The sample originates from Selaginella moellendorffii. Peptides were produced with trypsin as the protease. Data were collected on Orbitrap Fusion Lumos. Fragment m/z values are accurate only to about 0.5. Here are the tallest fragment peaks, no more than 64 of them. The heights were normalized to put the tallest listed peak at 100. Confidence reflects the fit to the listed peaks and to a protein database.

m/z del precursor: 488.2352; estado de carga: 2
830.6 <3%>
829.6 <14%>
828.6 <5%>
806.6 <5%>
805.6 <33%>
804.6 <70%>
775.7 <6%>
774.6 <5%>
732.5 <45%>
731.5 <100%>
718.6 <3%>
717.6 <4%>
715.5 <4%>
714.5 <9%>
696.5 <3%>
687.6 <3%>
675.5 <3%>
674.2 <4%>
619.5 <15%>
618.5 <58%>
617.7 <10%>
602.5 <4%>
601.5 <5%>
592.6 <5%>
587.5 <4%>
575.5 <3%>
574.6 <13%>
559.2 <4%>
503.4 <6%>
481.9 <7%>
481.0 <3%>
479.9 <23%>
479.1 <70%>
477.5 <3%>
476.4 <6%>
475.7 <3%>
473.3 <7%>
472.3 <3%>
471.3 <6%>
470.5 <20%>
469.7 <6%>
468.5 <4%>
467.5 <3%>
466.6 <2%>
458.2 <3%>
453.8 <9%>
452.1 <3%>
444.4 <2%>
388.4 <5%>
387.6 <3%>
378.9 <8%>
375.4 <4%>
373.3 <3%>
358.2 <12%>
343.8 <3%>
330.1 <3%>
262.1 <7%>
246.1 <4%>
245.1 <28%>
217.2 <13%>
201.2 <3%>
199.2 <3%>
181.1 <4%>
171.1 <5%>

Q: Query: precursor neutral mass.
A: That works out to 974.456 Da: (m/z − 1.00728) × 2.

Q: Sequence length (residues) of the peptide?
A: 8 residues.

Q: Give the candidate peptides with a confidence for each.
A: DELDQLDK
Probability: 0.99

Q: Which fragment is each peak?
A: 217.2 -> a2 | 245.1 -> b2 | 358.2 -> b3 | 375.4 -> y3 | 473.3 -> b4 | 479.1 -> parent-H2O++ | 503.4 -> y4 | 618.5 -> y5 | 619.5 -> y5 isotope | 696.5 -> b6-H2O | 714.5 -> b6 | 715.5 -> b6 isotope | 731.5 -> y6 | 732.5 -> y6 isotope | 829.6 -> b7 | 830.6 -> b7 isotope